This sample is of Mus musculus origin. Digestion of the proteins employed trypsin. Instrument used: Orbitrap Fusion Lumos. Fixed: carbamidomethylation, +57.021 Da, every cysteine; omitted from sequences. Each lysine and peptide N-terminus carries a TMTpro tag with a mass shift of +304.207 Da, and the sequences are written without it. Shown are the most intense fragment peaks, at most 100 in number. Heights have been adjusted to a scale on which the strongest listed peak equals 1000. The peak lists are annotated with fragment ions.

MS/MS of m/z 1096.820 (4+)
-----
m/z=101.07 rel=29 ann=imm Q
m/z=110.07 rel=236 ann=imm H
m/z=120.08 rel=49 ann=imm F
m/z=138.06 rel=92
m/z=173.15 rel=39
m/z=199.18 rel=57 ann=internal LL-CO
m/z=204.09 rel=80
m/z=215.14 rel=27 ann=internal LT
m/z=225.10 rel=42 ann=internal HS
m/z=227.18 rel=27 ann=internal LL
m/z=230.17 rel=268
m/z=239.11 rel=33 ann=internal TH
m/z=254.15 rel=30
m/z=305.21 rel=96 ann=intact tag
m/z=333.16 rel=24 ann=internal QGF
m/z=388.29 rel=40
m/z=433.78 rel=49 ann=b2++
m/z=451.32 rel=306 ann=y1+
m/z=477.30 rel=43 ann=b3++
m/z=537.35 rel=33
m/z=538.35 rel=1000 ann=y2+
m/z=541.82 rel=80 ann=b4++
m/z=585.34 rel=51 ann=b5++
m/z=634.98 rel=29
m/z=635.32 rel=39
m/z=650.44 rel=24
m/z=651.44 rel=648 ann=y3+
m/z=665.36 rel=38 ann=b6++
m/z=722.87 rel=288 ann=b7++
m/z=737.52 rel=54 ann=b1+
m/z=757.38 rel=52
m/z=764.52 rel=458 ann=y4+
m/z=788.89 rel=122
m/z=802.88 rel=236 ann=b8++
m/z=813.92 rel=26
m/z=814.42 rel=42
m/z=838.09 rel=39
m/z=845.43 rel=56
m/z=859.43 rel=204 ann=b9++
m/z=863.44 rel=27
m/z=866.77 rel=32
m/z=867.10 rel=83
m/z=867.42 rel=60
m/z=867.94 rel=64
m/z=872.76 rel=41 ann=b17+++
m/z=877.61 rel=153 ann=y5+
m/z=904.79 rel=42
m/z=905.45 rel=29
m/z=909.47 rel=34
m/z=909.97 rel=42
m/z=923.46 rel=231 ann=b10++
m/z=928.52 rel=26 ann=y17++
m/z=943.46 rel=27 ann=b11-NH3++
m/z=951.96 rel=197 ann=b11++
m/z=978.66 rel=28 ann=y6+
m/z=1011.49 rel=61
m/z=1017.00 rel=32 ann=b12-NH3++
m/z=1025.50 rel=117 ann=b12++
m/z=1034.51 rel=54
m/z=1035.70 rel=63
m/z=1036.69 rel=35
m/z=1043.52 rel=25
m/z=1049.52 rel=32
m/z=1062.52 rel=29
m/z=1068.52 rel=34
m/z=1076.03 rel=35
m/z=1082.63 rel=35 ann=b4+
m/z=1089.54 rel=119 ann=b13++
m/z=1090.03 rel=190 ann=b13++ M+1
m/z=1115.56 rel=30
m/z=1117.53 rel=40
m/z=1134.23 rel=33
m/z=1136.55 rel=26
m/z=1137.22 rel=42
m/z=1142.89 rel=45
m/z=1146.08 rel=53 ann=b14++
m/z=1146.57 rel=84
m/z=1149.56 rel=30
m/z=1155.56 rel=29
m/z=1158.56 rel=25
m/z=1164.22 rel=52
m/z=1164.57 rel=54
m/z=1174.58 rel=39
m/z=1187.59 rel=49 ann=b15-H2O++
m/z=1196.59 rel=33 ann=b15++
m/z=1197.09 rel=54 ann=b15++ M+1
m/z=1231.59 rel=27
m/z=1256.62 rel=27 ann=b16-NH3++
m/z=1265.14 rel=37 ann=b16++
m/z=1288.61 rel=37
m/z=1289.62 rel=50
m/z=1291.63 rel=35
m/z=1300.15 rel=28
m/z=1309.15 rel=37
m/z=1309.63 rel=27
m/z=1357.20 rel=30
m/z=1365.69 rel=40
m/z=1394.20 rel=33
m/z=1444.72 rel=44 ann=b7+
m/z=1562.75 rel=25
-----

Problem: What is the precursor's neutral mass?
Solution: The m/z less the proton mass (1.00728), all multiplied by 4, is 4383.251 Da.

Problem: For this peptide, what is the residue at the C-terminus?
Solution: K, that is, lysine.

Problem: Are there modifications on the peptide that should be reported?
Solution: Yes: oxidation on M26.

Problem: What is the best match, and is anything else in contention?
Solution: KESESCDCLQGFQLTHSLGGGTGSGM(ox)GTLLISK
Confidence: firm, 99%

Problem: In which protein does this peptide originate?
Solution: Tubulin beta-2A chain (Tubb2a, Q7TMM9), residues 122 to 154 (shared; other genes: 1).